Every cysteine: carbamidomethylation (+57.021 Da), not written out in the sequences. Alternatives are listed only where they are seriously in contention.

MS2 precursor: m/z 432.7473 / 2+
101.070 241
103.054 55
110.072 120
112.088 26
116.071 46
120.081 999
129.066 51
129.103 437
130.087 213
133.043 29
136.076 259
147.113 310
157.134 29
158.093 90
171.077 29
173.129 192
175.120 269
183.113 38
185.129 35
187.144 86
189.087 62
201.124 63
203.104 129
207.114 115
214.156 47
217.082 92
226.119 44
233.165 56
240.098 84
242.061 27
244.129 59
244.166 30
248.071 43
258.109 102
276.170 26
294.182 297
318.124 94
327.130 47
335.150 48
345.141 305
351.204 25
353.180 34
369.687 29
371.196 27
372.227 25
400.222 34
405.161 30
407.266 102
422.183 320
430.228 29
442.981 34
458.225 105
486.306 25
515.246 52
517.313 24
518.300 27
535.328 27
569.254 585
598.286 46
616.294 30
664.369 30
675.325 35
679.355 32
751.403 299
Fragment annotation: 101.070 -> imm(Q), 120.081 -> imm(F), 129.103 -> y1-H2O+, 130.087 -> y1-NH3+, 147.113 -> y1+, 173.129 -> a2+, 183.113 -> b2-H2O+, 201.124 -> b2+, 276.170 -> y2-H2O+, 294.182 -> y2+, 327.130 -> internal-SEQ-H2O, 345.141 -> internal-SEQ, 353.180 -> internal-EQL-H2O, 371.196 -> internal-EQL, 407.266 -> y3+, 430.228 -> a4+, 458.225 -> b4+, 517.313 -> y4-H2O+, 518.300 -> y4-NH3+, 535.328 -> y4+, 664.369 -> y5+, 751.403 -> y6+
ID: LSEQLFK [0.99]
Molecular formula: C40H65N9O12
Theoretical neutral mass: 863.4753 Da
Mass error: +5.5 ppm
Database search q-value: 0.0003
Protein: Elongation factor G (fusA, A0A0B7GUM4)
Position in protein: 415-421
Precursor neutral mass: 863.480 Da
Order taken from the database: none
Likely co-fragmented peptide: KDGVDTIFSCR, charge 3, m/z 433.21; its peaks: 175.120 -> y1+, 244.129 -> b2+, 335.150 -> y2+, 400.222 -> b4+, 422.183 -> y3+, 515.246 -> b5+, 569.254 -> y4+, 616.294 -> b6+

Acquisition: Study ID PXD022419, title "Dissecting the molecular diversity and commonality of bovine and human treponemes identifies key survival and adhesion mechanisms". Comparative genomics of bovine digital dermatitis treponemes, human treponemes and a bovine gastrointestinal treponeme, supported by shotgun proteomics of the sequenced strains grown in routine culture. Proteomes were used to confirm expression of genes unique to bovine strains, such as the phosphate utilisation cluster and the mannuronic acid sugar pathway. Conditions of this sample: material: cell pellet. Digestion enzyme: trypsin. Acquired on Q Exactive.